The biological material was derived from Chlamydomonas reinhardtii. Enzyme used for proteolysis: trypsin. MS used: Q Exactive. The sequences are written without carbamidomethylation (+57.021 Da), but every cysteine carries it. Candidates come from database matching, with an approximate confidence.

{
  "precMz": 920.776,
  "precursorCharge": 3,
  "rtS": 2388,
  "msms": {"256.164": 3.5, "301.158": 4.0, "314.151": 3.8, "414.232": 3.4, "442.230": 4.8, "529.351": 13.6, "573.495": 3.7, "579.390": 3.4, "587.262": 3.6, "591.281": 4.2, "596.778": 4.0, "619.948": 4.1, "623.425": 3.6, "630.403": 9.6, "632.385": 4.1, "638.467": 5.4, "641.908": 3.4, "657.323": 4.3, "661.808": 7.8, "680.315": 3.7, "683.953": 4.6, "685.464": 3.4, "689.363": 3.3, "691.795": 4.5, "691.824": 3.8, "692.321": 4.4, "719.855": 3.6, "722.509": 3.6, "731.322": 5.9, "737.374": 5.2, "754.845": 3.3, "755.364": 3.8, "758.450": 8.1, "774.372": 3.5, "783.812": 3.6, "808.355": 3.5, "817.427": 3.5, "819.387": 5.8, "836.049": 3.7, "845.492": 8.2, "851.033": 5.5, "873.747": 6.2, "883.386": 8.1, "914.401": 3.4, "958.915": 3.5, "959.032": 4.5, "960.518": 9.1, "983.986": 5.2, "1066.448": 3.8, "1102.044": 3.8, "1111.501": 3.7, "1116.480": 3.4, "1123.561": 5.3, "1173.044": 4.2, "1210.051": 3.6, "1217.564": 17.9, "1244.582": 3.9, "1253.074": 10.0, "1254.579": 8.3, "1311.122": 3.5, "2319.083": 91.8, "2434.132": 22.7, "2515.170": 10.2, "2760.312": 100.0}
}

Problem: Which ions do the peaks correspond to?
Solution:
| m/z | ion |
|---|---|
| 2760.312 | parent+ |
| 2319.083 | y20+ |
| 2434.132 | y21+ |
| 1217.564 | y21++ |
| 529.351 | y5+ |
| 2515.170 | b23+ |
| 1253.074 | y22++ |
| 630.403 | y6+ |
| 960.518 | y9+ |
| 845.492 | y8+ |
| 758.450 | y7+ |
| 661.808 | b13++ |
| 819.387 | b15++ |
| 1123.561 | y10+ |
| 442.230 | b5+ |
| 1244.582 | y22-NH3++ |
| 1111.501 | y19++ |
| 719.855 | y12++ |
| 256.164 | b3+ |
| 1116.480 | b20++ |
| 414.232 | a5+ |
| 754.845 | b14++ |

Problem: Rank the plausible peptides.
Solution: AALADPSNSVHQMWEYDSQTALVAR
Confidence: confident, 99%

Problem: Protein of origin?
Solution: Mitochondrial NADH:ubiquinone oxidoreductase 32 kDa subunit (Gclp1, Q6S7R7), residues 285 to 309.